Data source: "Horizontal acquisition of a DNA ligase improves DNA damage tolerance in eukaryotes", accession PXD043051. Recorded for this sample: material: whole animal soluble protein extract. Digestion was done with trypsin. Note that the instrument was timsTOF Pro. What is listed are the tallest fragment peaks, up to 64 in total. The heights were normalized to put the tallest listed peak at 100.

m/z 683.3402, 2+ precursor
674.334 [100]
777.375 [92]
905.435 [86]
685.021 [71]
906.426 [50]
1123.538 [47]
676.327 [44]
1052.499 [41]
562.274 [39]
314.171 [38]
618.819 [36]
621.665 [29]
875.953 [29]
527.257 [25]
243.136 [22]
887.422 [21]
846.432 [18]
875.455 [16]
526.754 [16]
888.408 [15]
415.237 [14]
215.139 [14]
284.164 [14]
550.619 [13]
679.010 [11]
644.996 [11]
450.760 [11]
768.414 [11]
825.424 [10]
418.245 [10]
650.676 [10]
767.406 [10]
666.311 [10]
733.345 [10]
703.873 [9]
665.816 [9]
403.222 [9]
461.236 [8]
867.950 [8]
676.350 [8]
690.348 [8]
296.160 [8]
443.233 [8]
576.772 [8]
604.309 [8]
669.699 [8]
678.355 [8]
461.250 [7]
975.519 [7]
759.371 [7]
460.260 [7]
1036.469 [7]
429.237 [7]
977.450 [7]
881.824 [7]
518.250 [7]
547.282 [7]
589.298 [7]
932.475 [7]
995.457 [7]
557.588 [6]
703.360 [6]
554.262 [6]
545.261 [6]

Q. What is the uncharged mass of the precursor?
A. 1364.666 Da, which is the difference m/z − 1.00728 multiplied by 2.

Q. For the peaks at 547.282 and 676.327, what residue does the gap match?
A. Delta = 129.045; match: glutamate (E) (residue mass 129.043).

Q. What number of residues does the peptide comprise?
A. 11 residues in total.

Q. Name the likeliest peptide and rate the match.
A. ELAFQTEEDRK
Match probability: 0.99

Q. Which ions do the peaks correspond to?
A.
  418.245 y3
  547.282 y4
  676.327 y5
  777.375 y6
  905.435 y7
  1052.499 y8
  526.754 y8²⁺
  1123.538 y9
  562.274 y9²⁺
  618.819 y10²⁺
  243.136 b2
  314.171 b3
  461.236 b4
  589.298 b5
  690.348 b6
  759.371 y6-H2O
  887.422 y7-H2O
  888.408 y7-NH3
  518.250 y8-NH3²⁺
  296.160 b3-H2O
  443.233 b4-H2O
  215.139 a2
  674.334 prec-H2O²⁺

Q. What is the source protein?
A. Myosin heavy chain (EDS130_LOCUS17796, A0A814KYG7, Adineta ricciae), residues 2199 to 2209; it is shared, with other genes numbering 22.